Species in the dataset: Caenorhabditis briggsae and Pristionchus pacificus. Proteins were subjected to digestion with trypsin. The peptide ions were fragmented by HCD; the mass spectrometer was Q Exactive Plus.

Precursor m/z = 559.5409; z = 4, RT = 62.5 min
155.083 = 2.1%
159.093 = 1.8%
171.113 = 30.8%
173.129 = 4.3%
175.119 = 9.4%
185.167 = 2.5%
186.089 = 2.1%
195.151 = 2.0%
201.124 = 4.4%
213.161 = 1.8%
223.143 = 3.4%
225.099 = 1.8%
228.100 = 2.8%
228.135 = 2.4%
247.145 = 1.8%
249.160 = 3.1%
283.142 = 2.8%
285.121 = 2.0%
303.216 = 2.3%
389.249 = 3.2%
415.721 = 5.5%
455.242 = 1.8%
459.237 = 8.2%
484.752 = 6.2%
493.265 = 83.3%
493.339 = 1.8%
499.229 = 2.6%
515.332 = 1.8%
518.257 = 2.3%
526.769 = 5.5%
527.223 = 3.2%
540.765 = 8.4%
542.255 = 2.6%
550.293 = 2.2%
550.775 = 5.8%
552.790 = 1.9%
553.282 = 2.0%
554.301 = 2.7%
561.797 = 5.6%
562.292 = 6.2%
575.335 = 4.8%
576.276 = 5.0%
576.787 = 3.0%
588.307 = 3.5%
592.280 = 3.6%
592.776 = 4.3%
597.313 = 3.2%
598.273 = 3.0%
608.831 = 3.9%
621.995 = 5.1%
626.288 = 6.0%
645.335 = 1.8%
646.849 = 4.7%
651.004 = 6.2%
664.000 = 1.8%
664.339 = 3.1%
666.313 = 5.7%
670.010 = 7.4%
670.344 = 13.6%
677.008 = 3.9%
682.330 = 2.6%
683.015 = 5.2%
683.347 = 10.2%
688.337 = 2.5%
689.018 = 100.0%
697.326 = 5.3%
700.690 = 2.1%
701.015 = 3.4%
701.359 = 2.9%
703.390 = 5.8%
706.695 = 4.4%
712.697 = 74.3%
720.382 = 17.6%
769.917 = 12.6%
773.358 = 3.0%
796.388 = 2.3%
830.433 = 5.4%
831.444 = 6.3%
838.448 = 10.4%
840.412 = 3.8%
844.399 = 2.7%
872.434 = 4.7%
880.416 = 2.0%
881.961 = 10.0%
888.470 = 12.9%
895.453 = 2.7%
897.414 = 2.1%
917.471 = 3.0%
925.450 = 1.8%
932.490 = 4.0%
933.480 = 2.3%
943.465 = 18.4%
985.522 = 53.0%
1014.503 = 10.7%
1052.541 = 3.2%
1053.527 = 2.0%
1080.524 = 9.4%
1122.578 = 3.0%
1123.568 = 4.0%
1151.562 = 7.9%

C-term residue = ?
Arginine, symbol R.

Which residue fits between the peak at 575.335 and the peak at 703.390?
The residue mass of glutamine (Q) is 128.059, which matches the gap of 128.055.

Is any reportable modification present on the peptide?
No modifications to list.

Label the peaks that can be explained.
175.12 y1 +R, 389.25 y3 +TI, 575.34 y4 +W, 703.39 y5 +Q, 831.44 y6 +Q, 888.47 y7 +G, 985.52 y8 +P, 493.27 y8++, 1122.58 y9 +H, 561.80 y9++, 597.31 y10++ +A, 646.85 y11++ +V, 720.38 y12++ +F, 769.92 y13++ +V, 838.45 y14++ +H, 881.96 y15++ +S, 588.31 y15+++, 932.49 y16++ +T, 622.00 y16+++, 651.00 y17+++ +S, 670.01 y18+++ +G, 689.02 y19+++ +G, 712.70 y20+++ +A, 171.11 b2 +VA, 228.14 b3 +G, 697.33 b8, 796.39 b9 +V, 943.47 b10 +F, 484.75 y8-NH3++, 552.79 y9-H2O++, 553.28 y9-NH3++, 542.26 b7-H2O, 925.45 b10-H2O, 155.08 int. PG, 186.09 int. GQ, 225.10 int. SH, 247.15 int. VF, 283.14 int. PGQ, 455.24 int. FVAH, 159.09 imm(W), 670.34 y18+++ isotope

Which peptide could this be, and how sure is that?
VAGGSTSHVFVAHPGQQWTIR (99%)